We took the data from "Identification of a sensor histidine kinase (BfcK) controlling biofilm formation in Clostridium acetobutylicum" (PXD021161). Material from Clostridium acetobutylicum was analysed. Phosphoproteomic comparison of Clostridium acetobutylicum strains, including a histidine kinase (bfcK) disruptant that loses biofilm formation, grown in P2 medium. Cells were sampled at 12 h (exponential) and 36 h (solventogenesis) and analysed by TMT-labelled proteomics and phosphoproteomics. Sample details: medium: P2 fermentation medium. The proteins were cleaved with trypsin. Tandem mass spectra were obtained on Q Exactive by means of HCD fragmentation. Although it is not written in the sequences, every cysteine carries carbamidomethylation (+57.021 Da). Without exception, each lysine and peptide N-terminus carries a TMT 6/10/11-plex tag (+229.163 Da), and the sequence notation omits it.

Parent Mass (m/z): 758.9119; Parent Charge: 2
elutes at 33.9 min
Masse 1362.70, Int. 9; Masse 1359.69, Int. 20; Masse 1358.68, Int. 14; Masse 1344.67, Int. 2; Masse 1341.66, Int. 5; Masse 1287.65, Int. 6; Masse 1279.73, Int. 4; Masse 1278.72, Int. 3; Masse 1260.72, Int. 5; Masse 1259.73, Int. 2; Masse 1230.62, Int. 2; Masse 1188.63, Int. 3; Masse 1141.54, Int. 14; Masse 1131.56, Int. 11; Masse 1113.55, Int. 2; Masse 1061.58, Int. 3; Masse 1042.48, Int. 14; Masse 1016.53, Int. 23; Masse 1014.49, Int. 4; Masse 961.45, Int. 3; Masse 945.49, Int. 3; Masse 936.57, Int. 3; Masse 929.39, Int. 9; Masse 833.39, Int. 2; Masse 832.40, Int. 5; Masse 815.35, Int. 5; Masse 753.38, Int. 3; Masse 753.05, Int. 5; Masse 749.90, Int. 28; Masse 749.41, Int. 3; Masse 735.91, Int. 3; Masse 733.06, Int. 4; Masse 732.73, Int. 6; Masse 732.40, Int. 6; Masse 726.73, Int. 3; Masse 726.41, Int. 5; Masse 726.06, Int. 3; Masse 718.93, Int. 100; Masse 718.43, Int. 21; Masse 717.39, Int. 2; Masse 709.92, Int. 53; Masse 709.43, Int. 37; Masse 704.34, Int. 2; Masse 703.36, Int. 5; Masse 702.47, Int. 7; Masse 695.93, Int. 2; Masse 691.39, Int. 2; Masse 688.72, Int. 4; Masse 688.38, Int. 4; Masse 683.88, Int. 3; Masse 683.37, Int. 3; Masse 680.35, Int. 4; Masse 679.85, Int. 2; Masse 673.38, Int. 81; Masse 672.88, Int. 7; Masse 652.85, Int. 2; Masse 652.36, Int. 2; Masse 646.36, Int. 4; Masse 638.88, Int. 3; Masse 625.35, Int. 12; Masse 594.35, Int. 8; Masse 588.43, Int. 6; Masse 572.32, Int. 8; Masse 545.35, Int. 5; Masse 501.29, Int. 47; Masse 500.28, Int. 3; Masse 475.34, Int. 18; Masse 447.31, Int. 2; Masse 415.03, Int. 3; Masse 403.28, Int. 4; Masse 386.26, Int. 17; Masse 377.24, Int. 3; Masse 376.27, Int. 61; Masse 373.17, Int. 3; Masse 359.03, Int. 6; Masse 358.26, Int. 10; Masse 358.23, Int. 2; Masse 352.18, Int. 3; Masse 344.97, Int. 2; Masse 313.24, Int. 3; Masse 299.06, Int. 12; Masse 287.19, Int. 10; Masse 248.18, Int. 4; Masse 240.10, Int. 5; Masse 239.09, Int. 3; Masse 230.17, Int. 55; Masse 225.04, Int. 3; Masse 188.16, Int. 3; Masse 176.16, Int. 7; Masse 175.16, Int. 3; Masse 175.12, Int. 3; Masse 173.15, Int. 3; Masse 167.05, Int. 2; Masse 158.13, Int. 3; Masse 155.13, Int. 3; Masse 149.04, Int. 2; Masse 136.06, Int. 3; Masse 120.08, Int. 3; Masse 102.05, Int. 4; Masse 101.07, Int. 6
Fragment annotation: 376.27 = y1+; 475.34 = y2+; 588.43 = y3+; 702.47 = y4+; 945.49 = y5+; 1016.53 = y6+; 1131.56 = y7+; 1230.62 = y8+; 287.19 = b1+; 386.26 = b2+; 501.29 = b3+; 572.32 = b4+; 815.35 = b5+; 929.39 = b6+; 1042.48 = b7+; 1141.54 = b8+; 1113.55 = y7-H2O+; 358.26 = a2+; 1014.49 = a7+; 709.92 = precursor-H3PO4++; 749.90 = precursor-H2O++; 230.17 = intact tag
Peptide candidates:
- GVDAY[Phospho]NIVK - near certain
Formula: C60[13C]8H112N13[15N]2O21P; Calculated monoisotopic mass: 1515.8104 Da; Error: -0.8 ppm; Explained intensity: 42%; Backbone bonds with an ion: 8 of 8; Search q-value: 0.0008; Source protein: GGGtGRT protein (CA_C2564, Q97G10); Location: 37-45; Organism: Clostridium acetobutylicum; Precursor neutral mass: 1515.809 Da; Order not fixed by the main ion series: none